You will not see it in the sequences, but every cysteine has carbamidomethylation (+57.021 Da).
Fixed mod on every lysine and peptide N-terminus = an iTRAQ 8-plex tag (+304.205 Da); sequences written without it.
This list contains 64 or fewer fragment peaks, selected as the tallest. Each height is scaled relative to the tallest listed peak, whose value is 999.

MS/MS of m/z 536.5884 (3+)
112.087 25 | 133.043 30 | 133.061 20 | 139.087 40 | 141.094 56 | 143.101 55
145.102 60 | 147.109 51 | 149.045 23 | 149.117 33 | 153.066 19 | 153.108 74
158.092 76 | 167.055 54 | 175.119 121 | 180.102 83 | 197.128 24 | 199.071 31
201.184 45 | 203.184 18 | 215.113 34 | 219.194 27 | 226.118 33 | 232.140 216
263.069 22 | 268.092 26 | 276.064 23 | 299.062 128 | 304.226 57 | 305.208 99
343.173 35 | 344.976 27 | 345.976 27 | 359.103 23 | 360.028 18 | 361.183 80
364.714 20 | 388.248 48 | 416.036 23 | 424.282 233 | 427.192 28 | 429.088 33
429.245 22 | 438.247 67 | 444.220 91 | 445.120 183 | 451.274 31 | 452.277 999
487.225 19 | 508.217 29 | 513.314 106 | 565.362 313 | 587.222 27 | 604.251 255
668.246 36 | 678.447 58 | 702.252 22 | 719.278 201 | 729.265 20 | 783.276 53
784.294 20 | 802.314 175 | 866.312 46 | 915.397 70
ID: FILM[+15.9949]DCM[+15.9949]EGR (very strong)
Elemental formula: C60[13C]7H110N17[15N]O21S3 | Monoisotopic mass: 1606.7460 Da | Precursor error: -1.6 ppm | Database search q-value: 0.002 | Protein: Ragulator complex protein LAMTOR2 (Lamtor2, A6J687) | Location: 71-80 | Neutral mass: 1606.743 Da | Order not shown by the fragments: none
Assignments: Imm-R-NH3 at 112.087, Imm-C(cam) at 133.043, y1-NH3 at 158.092, y1 at 175.119, y2-NH3 at 215.113, y2 at 232.140, internal M[+15.9949]D at 263.069, internal DC at 276.064, whole tag at 305.208, y3-H2O at 343.173, y3 at 361.183, a1 at 424.282, y4-CH4SO at 444.220, b1 at 452.277, y4 at 508.217, b2 at 565.362, y5-CH4SO at 604.251, y5 at 668.246, b3 at 678.447, y6-CH4SO at 719.278, y6 at 783.276, y7-CH4SO at 866.312

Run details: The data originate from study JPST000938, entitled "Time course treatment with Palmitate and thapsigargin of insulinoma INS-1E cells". Sample organism: Rattus rattus. Experimental condition: material: INS-1E insulinoma cells; strain: INS-1E. The protease here was trypsin. Measured on LTQ Orbitrap Velos (HCD).